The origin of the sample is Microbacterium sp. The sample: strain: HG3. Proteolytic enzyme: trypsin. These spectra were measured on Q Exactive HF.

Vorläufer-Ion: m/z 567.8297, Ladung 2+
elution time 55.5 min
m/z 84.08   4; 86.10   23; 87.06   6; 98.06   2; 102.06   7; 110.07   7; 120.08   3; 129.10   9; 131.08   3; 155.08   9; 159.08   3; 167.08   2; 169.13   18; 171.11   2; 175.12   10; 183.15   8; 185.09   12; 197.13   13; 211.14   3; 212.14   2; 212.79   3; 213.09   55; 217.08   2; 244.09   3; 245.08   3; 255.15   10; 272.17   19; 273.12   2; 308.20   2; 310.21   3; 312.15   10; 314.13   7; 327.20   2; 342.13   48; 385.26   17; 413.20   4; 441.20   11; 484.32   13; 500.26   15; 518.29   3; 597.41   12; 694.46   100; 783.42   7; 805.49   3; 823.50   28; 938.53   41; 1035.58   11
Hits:
  VPDEPIVLPR (confident)
PTMs: none
Calculated mass: 1133.6445 Da
Mass error: +0.3 ppm
Share of listed intensity explained: 84%
Neutral mass: 1133.645 Da
Order not shown by the fragments: none
Matched peaks: 86.10 = Imm-L/I, 102.06 = Imm-E, 169.13 = a2, 175.12 = y1, 183.15 = internal-PI-CO, 185.09 = internal-PD-CO, 197.13 = b2, 211.14 = internal-PI, 213.09 = internal-PD, 217.08 = internal-DE-CO, 245.08 = internal-DE, 255.15 = y2-NH3, 272.17 = y2, 310.21 = internal-PIV, 312.15 = b3, 342.13 = internal-PDE, 385.26 = y3, 413.20 = a4, 441.20 = b4, 484.32 = y4, 518.29 = y9^2, 597.41 = y5, 694.46 = y6, 805.49 = y7-H2O, 823.50 = y7, 938.53 = y8, 1035.58 = y9